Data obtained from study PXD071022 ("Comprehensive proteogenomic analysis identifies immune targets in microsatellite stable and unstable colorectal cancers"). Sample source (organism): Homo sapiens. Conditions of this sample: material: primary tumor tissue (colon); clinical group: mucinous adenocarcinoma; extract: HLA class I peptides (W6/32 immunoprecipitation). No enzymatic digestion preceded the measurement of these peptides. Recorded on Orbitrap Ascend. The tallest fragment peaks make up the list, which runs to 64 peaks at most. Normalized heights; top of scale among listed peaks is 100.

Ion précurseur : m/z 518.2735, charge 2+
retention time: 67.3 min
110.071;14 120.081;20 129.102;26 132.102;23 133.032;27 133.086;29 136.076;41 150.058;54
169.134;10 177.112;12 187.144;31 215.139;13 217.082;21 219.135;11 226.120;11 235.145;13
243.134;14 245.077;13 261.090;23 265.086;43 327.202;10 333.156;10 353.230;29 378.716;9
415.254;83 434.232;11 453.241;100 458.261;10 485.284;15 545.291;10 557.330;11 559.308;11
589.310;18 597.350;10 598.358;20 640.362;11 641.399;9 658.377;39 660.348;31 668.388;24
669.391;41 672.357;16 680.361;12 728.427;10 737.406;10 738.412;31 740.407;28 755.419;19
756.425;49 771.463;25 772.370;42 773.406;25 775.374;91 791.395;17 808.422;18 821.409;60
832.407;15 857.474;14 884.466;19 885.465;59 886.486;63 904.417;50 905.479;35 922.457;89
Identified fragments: 150.058: y1 +M; 265.086: y2 +D; 821.409: y7; 922.457: y8 +T; 215.139: b2 +IT; 458.261: b4 +DK; 559.308: b5 +T; 658.377: b6 +V; 771.463: b7 +L; 886.486: b8 +D; 640.362: b6-H2O; 187.144: a2
ID: ITDKTVLDM
Est. probability: 99%
Mods: none
Elemental formula: C44H78N10O16S
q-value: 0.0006
Neutral mass: 1034.532 Da
Likely also present: RPVPFASEM, charge 2, m/z 517.26; its peaks: 353.230: b3; 597.350: b5; 668.388: b6; 755.419: b7; 884.466: b8